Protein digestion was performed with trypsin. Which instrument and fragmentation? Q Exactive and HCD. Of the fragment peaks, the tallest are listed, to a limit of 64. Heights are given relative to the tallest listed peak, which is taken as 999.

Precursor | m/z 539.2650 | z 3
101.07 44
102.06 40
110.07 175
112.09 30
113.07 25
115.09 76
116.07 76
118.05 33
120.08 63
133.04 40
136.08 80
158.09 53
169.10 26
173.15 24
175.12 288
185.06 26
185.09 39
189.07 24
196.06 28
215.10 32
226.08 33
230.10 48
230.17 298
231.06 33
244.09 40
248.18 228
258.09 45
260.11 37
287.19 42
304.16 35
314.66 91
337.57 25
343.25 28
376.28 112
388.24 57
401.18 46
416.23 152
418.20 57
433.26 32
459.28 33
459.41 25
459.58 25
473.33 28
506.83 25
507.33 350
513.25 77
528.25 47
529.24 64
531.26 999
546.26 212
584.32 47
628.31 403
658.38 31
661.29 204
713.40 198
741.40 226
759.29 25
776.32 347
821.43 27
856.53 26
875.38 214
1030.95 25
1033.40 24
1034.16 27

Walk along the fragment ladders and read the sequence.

The precursor ion (m/z 539.2650, charge 3+) has a neutral mass of 1614.773 Da.

y ions: C-terminus first, starting mass water plus a proton (19.018):
y1 175.12: +156.10 = R
y2 304.16: +129.04 = E
y3 418.20: +114.04 = N
y4 546.26: +128.06 = Q
y5 661.29: +115.03 = D
y6 776.32: +115.03 = D
y7 875.38: +99.06 = V
Interval from the last y ion to the full peptide (MH+): 740.40 = a stretch that the mass alone does not identify

From a start of one proton (1.007), the b ions read from the N-terminal end:
b1 287.19: +286.18 = G with the terminal +229.16
b2 416.23: +129.04 = E
b3 531.26: +115.03 = D
b4 628.31: +97.05 = P
b5 741.40: +113.09 = L/I

Matched peptide: [TMT6plex]-GEDPLVDDQNER. Calculated mass: 1614.769 Da. Caveat: nothing in these steps tells L from I.

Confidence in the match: secure, 99%
Ions assigned: y1 175.12 | y2 304.16 | y3 418.20 | y4 546.26 | y5 661.29 | y6 776.32 | y7 875.38 | b1 287.19 | b2 416.23 | b3 531.26 | b4 628.31 | b5 741.40 | y1-NH3 158.09 | y3-NH3 401.18 | y4-H2O 528.25 | y4-NH3 529.24 | y6-NH3 759.29 | b3-H2O 513.25 | a2 388.24 | a5 713.40 | int. VD 215.10 | int. DD 231.06 | int. DQ 244.09 | imm. Q 101.07 | imm. E 102.06 | imm. R-NH3 112.09 | intact tag 230.17